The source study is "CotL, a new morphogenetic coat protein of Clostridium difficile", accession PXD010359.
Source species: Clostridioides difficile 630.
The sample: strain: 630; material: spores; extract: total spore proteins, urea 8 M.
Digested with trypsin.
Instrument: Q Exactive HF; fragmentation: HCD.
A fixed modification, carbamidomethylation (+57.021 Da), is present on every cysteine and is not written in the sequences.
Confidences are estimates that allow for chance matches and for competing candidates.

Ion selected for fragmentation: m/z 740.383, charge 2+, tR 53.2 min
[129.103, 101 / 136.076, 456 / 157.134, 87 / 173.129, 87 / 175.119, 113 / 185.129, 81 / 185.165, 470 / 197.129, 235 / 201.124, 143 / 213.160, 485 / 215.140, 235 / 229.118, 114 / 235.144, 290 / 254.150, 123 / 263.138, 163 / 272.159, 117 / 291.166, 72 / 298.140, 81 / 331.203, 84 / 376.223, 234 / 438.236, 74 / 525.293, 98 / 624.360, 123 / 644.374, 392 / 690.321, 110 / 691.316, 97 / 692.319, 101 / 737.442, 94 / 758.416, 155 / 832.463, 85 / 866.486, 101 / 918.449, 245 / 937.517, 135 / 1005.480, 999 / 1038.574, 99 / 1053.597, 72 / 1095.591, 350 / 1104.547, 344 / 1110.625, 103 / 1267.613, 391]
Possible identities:
1) IVYVSCNPSTLAR	0.99
Modified residues: only the fixed ones
Intensity explained: 68%
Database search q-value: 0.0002
Species: Clostridioides difficile
Measured neutral mass: 1478.751 Da
Ions assigned: y1 (175.119) | y6 (644.374) | y7 (758.416) | y8 (918.449) | y9 (1005.480) | y10 (1104.547) | y11 (1267.613) | b2 (213.160) | b3 (376.223) | a2 (185.165) | internal-LA-CO (157.134) | internal-LA (185.129) | internal-TL-H2O (197.129) | internal-TL (215.140) | internal-VY-CO (235.144) | internal-VY (263.138) | Y immonium (136.076)